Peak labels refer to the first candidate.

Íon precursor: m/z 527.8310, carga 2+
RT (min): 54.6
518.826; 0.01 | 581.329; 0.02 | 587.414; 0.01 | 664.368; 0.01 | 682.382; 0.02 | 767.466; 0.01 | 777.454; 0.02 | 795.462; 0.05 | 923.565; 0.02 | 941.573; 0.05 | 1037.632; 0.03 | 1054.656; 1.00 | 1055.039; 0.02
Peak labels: p-H2O²⁺ = 518.826 | b5 = 581.329 | y5 = 587.414 | b6-H2O = 664.368 | b6 = 682.382 | a7 = 767.466 | b7-H2O = 777.454 | b7 = 795.462 | b8 = 923.565 | p = 1054.656
Suggested sequence: [Gln->pyro-Glu]-QIDKLTLKI
Match confidence: 90%
Modified residues: cyclisation to pyroglutamate on the N-terminus; Elemental formula: C49H87N11O14; Monoisotopic mass: 1053.6434 Da; Mass error: +3.8 ppm; Explained intensity: 92%; Bond coverage: 5 of 8; Source protein: Intermembrane lipid transfer protein VPS13C (VPS13C, Q709C8); Position in protein: 61-69; Protein's organism: Homo sapiens; Precursor neutral mass: 1053.647 Da; Residues the ladder does not order: Q1-K4

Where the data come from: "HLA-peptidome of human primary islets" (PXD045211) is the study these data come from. The biological material was derived from Homo sapiens. Conditions of this sample: material: pancreatic islets; clinical group: non-diabetic donor; treatment: none (untreated); extract: HLA class I-bound peptides (W6/32 immunoprecipitation). These are peptides measured without any protease digest. Instrument = timsTOF SCP.